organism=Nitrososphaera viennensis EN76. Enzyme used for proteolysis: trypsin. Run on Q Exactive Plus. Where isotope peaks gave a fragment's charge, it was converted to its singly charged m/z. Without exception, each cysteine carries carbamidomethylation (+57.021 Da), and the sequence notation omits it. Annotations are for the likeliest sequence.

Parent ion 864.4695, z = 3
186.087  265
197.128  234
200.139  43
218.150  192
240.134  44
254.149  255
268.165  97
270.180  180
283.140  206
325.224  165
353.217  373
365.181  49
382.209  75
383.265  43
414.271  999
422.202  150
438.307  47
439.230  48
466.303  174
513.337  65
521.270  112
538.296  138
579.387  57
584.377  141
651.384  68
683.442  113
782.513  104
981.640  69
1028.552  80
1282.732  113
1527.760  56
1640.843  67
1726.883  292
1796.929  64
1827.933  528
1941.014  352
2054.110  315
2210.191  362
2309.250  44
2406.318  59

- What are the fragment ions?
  {"218.150": "y2", "414.271": "y4", "513.337": "y5", "584.377": "y6", "683.442": "y7", "782.513": "y8", "981.640": "y10", "1282.732": "y13", "1726.883": "y17", "1827.933": "y18", "1941.014": "y19", "2054.110": "y20", "2210.191": "y22", "2309.250": "y23", "2406.318": "y24", "186.087": "b2", "283.140": "b3", "382.209": "b4", "439.230": "b5", "538.296": "b6", "651.384": "b7", "200.139": "y2-18", "365.181": "b4-17", "422.202": "b5-17", "521.270": "b6-17", "197.128": "internal PV", "254.149": "internal PVG", "268.165": "internal AVP", "270.180": "internal GVL", "353.217": "internal PVGV", "383.265": "internal GVLI", "466.303": "internal PVGVL", "579.387": "internal PVGVLI"}

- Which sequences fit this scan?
  - ANPVGVLITADEEGEDAKVVAVPVAK, probability 99%

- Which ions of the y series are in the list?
  y2, y4, y5, y6, y7, y8, y10, y13, y17, y18, y19, y20, y22, y23 and y24.

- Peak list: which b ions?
  b2, b3, b4, b5, b6 and b7.